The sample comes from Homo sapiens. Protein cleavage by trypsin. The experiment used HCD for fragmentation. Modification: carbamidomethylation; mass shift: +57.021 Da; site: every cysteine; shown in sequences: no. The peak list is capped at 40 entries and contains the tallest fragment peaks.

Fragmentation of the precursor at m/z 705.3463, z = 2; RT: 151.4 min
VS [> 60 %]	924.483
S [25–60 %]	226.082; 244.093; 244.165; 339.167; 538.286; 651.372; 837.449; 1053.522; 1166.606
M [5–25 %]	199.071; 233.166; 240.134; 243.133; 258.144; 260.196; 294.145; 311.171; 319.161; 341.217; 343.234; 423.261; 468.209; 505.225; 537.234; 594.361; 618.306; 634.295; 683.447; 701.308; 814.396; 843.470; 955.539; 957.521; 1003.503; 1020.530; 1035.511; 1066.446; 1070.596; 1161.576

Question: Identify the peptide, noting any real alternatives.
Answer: ENLESWLN(deam)YLK
Certainty: 99%

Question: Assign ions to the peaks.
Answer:
- y2, 260.196
- y3, 423.261
- y4, 538.286
- y5, 651.372
- y6, 837.449
- y7, 924.483
- y8, 1053.522
- y9, 1166.606
- b2, 244.093
- y8-H2O, 1035.511
- b2-H2O, 226.082
- b3-H2O, 339.167
- b4-H2O, 468.209
- int(LE), 243.133

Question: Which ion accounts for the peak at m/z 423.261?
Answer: The peak at m/z 423.261 comes from y3, that is, the last 3 residues (YLK), charge 1+.

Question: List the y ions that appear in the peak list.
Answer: y2, y3, y4, y5, y6, y7, y8 and y9.

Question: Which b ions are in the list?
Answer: b2.

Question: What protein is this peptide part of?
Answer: Guanine nucleotide-binding protein-like 3 (GNL3, Q9BVP2), residues 186 to 196.